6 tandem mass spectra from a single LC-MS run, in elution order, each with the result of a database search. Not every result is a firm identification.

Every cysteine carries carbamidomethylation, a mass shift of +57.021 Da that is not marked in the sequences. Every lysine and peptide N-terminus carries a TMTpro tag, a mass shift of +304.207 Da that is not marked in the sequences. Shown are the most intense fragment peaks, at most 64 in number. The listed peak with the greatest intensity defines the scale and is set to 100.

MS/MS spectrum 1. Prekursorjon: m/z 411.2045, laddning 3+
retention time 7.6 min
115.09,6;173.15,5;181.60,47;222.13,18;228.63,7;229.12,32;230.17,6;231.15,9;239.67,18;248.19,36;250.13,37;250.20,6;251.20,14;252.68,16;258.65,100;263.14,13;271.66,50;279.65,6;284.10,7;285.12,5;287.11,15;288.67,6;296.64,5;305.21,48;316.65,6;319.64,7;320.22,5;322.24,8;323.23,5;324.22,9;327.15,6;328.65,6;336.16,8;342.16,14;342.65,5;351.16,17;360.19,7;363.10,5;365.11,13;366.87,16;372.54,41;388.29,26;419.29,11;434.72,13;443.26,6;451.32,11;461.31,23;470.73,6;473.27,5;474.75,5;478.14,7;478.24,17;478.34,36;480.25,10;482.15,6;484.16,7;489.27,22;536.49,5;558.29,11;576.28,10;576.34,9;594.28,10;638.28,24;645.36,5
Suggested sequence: unknown

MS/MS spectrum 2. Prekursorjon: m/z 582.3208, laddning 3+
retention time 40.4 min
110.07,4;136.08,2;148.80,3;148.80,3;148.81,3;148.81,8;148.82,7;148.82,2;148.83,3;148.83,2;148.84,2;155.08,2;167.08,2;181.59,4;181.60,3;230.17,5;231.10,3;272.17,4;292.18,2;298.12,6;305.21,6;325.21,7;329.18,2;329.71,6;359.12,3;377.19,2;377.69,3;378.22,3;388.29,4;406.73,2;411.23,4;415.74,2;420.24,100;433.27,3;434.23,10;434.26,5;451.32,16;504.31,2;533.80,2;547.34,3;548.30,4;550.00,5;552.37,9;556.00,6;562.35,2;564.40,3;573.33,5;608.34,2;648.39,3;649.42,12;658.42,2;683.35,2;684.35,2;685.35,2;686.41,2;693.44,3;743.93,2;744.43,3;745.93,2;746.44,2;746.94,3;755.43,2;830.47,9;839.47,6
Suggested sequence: not identified

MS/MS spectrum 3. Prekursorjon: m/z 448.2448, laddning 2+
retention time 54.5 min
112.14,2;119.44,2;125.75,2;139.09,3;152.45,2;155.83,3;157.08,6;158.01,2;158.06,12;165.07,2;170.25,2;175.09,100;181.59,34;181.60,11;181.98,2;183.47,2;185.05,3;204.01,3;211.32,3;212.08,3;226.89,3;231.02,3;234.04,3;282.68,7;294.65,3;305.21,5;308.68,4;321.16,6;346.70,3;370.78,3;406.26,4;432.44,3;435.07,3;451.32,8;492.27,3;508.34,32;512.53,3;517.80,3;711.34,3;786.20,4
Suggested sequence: unidentified

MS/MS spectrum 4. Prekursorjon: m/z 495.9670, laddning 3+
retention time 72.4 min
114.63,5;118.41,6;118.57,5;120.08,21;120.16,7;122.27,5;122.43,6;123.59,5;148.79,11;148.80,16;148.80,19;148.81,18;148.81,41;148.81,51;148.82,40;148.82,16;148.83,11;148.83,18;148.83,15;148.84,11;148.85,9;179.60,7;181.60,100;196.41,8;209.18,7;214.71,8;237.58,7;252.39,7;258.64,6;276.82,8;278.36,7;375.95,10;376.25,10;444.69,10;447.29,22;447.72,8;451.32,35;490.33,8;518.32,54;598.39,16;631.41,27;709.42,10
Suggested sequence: AAALEQFK (0.90)
Calculated mass: 1484.8848 Da
Peak labels: 120.08 F immonium, 376.25 b1, 447.29 b2, 451.32 y1, 490.33 a3, 518.32 b3, 598.39 y2, 631.41 b4, 709.42 y3-NH3

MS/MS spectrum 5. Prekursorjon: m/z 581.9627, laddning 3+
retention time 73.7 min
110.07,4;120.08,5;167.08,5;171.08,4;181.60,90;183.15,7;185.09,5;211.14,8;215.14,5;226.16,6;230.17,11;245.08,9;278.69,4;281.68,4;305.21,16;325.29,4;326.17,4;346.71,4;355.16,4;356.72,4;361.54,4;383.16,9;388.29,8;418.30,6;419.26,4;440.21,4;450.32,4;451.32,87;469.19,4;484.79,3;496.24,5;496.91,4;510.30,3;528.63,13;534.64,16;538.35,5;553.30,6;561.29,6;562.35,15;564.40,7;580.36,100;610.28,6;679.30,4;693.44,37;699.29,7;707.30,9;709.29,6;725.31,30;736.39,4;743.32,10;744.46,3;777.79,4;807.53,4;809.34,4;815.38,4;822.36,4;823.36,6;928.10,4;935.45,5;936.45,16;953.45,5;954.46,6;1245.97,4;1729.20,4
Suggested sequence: not identified

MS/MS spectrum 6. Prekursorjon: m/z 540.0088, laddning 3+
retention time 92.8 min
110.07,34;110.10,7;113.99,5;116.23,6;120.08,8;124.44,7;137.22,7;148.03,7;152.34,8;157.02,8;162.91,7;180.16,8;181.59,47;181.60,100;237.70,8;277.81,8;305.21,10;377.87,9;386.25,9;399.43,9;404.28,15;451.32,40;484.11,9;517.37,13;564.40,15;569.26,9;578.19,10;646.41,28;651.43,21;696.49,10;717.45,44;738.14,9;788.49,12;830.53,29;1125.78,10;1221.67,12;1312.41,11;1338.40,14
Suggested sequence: VLEALHSIK (0.99)
Calculated mass: 1617.0111 Da
Peak labels: 110.07 H immonium, 305.21 whole tag, 404.28 b1, 451.32 y1, 517.37 b2, 564.40 y2, 646.41 b3, 651.43 y3, 717.45 b4, 788.49 y4, 830.53 b5

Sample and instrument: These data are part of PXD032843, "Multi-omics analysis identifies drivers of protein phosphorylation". The sample was prepared from Mus musculus. Recorded for this sample: strain: Collaborative Cross strains (mixed in multiplex); material: heart; treatment: fasted 6 hours; extract: Fe-NTA phosphopeptide enrichment; multiplexed samples: male and female mice of 58 Collaborative Cross strains plus pooled reference. Protein digestion was performed with trypsin. Fragmented using HCD.